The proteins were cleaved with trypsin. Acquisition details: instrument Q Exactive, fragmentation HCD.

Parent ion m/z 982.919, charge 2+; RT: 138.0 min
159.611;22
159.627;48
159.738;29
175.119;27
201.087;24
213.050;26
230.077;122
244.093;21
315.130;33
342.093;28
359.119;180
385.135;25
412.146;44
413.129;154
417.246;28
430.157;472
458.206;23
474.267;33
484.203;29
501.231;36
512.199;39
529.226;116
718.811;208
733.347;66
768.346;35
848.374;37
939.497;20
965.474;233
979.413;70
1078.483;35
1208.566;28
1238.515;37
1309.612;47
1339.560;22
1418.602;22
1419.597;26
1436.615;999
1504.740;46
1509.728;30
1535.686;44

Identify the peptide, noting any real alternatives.
DNEAVPTC(+57.02)VMDSNDLER (confidence 99%)

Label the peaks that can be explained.
* 175.119 = y(1)
* 201.087 = EA internal
* 213.050 = b(2)-NH3
* 230.077 = b(2)
* 244.093 = NE internal
* 315.130 = NEA internal
* 342.093 = b(3)-NH3
* 359.119 = b(3)
* 412.146 = b(4)-H2O
* 413.129 = b(4)-NH3
* 417.246 = y(3)
* 430.157 = b(4)
* 458.206 = VPTC(+57.02) internal
* 501.231 = a(5)
* 512.199 = b(5)-NH3
* 529.226 = b(5)
* 718.811 = y(12)++
* 733.347 = y(6)
* 768.346 = y(13)++
* 848.374 = y(7)
* 979.413 = y(8)
* 1078.483 = y(9)
* 1238.515 = y(10)
* 1339.560 = y(11)
* 1418.602 = y(12)-H2O
* 1419.597 = y(12)-NH3
* 1436.615 = y(12)
* 1535.686 = y(13)